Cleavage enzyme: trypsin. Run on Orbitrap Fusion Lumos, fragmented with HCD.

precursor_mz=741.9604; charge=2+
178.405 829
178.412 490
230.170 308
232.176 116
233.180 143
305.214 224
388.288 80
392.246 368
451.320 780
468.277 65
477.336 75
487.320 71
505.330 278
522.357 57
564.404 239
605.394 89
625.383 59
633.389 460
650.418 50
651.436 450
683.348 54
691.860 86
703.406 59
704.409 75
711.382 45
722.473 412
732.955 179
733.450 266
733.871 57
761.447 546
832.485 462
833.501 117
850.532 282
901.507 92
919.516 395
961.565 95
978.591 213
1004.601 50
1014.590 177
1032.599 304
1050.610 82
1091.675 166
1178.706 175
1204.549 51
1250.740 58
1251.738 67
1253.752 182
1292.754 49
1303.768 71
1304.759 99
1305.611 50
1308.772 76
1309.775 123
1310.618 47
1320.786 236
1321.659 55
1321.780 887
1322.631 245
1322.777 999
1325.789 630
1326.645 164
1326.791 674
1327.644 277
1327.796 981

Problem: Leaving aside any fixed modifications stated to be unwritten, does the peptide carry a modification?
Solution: Yes; a TMTpro tag on the N-terminus and a TMTpro tag on K8.

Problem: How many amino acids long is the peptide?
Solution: The peptide is 8 residues long.

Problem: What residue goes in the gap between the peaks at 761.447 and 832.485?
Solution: The difference is 71.038, which corresponds to alanine (A), residue mass 71.037.

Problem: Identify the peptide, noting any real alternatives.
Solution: [+304.2071]-SLQQASLK[+304.2071] (confident)

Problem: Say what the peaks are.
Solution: 305.214 -> tag ion, 392.246 -> b1, 451.320 -> y1, 477.336 -> a2, 487.320 -> b2-18, 505.330 -> b2, 564.404 -> y2, 605.394 -> a3, 633.389 -> b3, 651.436 -> y3, 722.473 -> y4, 732.955 -> precursor-18^2+, 733.450 -> precursor-17^2+, 761.447 -> b4, 832.485 -> b5, 833.501 -> y5-17, 850.532 -> y5, 901.507 -> b6-18, 919.516 -> b6, 961.565 -> y6-17, 978.591 -> y6, 1004.601 -> a7, 1014.590 -> b7-18, 1032.599 -> b7, 1091.675 -> y7

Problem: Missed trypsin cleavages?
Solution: There are none.

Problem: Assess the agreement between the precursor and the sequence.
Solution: The expected m/z is 741.9604, making the error 0.0 ppm.

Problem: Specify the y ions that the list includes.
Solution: y1, y2, y3, y4, y5, y6 and y7.

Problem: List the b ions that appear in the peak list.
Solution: b1, b2, b3, b4, b5, b6 and b7.